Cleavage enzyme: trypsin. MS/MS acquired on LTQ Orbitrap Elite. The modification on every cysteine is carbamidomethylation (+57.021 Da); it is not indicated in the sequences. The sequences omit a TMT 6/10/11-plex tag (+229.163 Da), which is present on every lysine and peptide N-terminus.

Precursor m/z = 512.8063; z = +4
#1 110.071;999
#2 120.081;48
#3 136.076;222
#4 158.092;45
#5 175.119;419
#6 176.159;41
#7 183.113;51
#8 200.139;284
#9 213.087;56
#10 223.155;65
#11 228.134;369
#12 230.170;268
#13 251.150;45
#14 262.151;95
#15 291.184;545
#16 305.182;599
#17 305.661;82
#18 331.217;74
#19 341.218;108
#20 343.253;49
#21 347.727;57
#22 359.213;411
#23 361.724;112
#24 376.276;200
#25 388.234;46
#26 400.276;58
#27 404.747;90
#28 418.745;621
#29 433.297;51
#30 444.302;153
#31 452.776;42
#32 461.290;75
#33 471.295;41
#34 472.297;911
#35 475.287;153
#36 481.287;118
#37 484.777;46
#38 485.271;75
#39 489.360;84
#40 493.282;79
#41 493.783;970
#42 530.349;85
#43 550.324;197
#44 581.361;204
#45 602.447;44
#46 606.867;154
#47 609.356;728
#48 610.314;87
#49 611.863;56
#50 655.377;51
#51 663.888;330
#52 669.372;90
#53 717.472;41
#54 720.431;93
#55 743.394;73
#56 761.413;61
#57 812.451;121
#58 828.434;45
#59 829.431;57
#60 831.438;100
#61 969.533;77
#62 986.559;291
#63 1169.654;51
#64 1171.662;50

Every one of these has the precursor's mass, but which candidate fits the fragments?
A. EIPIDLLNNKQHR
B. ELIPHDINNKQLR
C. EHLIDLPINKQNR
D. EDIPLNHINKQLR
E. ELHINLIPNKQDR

E (ELHINLIPNKQDR). b and y ions matched to peaks: 3 for A, 3 for B, 7 for C, 2 for D and 15 for E.

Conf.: 99%
What each peak is: imm(H) at 110.07; y1-17 at 158.09; y1 at 175.12; internal-IN-28 at 200.14; internal-LH-28 at 223.16; internal-IN at 228.13; intact tag at 230.17; internal-LH at 251.15; b3^2+ at 305.18; a1 at 331.22; internal-INL at 341.22; b1 at 359.21; b4^2+ at 361.72; y4^2+ at 388.23; b5^2+ at 418.75; a2 at 444.30; b2 at 472.30; b6^2+ at 475.29; y6-18^2+ at 484.78; y6-17^2+ at 485.27; y6^2+ at 493.78; y7^2+ at 550.32; a3 at 581.36; y8^2+ at 606.87; b3 at 609.36; y9-17^2+ at 655.38; y9^2+ at 663.89; y10^2+ at 720.43; internal-PNKQD at 812.45; y6-17 at 969.53; y6 at 986.56